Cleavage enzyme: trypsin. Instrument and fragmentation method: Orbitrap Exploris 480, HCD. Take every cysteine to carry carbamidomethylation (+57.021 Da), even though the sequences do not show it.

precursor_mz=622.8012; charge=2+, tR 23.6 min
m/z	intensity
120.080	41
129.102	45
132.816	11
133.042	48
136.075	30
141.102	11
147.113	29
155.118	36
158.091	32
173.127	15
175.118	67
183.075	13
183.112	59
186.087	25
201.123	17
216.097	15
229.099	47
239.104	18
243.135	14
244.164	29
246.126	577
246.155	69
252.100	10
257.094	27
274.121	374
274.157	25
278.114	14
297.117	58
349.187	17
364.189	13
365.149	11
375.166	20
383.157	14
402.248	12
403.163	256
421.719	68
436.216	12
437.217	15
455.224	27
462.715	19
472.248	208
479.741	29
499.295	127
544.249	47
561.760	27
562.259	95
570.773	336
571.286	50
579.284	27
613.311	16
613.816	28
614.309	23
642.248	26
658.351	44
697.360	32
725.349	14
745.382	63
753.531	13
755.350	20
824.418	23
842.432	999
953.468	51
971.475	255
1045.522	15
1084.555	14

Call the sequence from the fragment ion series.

The precursor ion at m/z 622.8012 carries charge 2+, so its neutral mass is 1243.588 Da.

y series read C-terminus first; origin at water plus a proton (19.018):
y1 175.118: +156.100 = R
y2 246.155: +71.037 = A
y4 472.248: +226.093 = a gap, perhaps E + P
y6 658.351: +186.103 = a gap, perhaps S + V
y7 745.382: +87.031 = S
y8 842.432: +97.050 = P
y9 971.475: +129.043 = E
y10 1084.555: +113.080 = L/I
Step from the final y ion to the whole peptide (MH+): 160.04 = C(+57.02)

b ladder, starting at 1.007 for a proton, read from the N-terminus:
b2 274.121: +273.114 = a gap, perhaps C(+57.02) + L/I, or S + W
b3 403.163: +129.042 = E

These steps get as far as CLEPS(186.103 Da)(226.093 Da)AR, leaving the gaps open. L stands for leucine or isoleucine, which have the same mass.

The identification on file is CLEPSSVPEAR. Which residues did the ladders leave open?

Gap 186.103 -> SV (186.100)
Gap 226.093 -> PE (226.095)
Calculated mass 1243.587 Da; observed 1243.588 Da.

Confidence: 99%
What each peak is:
y1	175.118
y2	246.155
y4	472.248
y6	658.351
y7	745.382
y8	842.432
y8^2	421.719
y9	971.475
y10	1084.555
b2	274.121
b3	403.163
y1-NH3	158.091
y4-NH3	455.224
y7-H2O^2	364.189
y8-H2O	824.418
y9-H2O	953.468
a1	133.042
a2	246.126
a3	375.166
int. LE	243.135